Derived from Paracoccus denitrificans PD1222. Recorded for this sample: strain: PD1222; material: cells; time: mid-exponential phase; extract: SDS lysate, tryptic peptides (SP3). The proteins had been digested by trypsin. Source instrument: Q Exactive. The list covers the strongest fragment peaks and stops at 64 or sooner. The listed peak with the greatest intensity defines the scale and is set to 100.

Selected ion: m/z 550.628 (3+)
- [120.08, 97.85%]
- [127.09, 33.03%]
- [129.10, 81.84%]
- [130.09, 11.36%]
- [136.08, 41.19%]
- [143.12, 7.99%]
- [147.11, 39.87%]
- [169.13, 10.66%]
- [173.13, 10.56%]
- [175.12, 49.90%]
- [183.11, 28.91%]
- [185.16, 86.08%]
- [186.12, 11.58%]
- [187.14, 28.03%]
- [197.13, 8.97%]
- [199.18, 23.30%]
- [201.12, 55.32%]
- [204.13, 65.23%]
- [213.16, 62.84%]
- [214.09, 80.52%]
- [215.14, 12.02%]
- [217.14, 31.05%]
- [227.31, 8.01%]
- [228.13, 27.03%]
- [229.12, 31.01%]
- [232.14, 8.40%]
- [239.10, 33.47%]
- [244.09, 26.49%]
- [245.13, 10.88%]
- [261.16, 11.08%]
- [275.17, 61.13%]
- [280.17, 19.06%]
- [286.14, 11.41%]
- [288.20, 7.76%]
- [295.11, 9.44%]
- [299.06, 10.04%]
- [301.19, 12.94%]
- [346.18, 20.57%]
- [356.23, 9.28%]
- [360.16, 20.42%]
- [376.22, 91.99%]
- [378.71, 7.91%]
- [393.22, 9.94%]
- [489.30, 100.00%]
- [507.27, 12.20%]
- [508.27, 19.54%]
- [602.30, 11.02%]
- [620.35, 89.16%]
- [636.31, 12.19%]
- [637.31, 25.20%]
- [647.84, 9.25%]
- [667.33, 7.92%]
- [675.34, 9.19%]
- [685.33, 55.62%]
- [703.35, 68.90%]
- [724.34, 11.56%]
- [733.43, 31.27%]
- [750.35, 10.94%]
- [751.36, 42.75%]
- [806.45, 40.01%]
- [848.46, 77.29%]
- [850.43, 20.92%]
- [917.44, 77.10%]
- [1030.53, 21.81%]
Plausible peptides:
1. KVQMDTVDLMLTAGK	near certain
Mods: none
Theoretical neutral mass: 1648.8528 Da
Explained intensity: 45%
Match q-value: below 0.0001
Taxon: Paracoccus denitrificans
Measured neutral mass: 1648.862 Da
Peak labels: 489.30: y5, 376.22: y4, 620.35: y6, 129.10: y1-18, 848.46: y8, 917.44: b8, 703.35: b6, 204.13: y2, 275.17: y3, 685.33: b6-18, 147.11: y1, 733.43: y7, 1030.53: b9, 346.18: internal-MLT, 360.16: internal-DLM, 186.12: y2-18, 130.09: y1-17, 602.30: b5, 356.23: b3
Likely co-fragmented peptide: VLVIDGAEVNENFAR/3 at m/z 549.29, with 175.12: y1, 213.16: b2, 393.22: y3, 507.27: y4, 636.31: y5, 750.35: y6